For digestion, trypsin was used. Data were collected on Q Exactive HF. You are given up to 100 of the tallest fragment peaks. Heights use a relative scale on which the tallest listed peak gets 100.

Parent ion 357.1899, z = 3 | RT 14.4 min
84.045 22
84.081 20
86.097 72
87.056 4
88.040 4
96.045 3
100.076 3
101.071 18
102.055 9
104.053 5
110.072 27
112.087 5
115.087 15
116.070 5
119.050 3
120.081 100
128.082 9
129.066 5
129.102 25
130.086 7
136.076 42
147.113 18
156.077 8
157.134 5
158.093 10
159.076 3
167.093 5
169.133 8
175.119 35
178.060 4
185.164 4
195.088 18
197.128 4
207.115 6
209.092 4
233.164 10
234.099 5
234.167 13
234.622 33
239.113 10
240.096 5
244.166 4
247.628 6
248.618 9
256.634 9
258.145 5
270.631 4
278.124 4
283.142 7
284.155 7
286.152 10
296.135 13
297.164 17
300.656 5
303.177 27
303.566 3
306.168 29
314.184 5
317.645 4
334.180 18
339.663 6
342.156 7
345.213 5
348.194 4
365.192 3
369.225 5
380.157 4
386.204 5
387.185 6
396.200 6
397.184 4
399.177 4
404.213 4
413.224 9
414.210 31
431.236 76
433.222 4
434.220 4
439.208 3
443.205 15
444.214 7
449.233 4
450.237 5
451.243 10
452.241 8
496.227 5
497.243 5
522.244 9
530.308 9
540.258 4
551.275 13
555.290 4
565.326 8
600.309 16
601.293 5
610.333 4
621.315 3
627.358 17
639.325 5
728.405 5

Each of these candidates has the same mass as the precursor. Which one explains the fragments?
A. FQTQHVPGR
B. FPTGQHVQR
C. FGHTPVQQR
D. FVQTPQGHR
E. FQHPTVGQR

It is C, FGHTPVQQR.

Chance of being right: 0.99
Assignments:
y_1: 175.119
y_2: 303.177
y_3: 431.236
y_4: 530.308
y_5: 627.358
y_5++: 314.184
y_6: 728.405
b_3: 342.156
b_4: 443.205
b_5: 540.258
b_5++: 270.631
b_6: 639.325
y_1-NH3: 158.093
y_2-NH3: 286.152
y_3-H2O: 413.224
y_3-NH3: 414.210
y_5-NH3: 610.333
b_5-H2O: 522.244
b_6-H2O: 621.315
int GHT-H2O: 278.124
int GHT: 296.135
Q-NH3 immonium: 84.045
Q immonium: 101.071
H immonium: 110.072
R-NH3 immonium: 112.087
F immonium: 120.081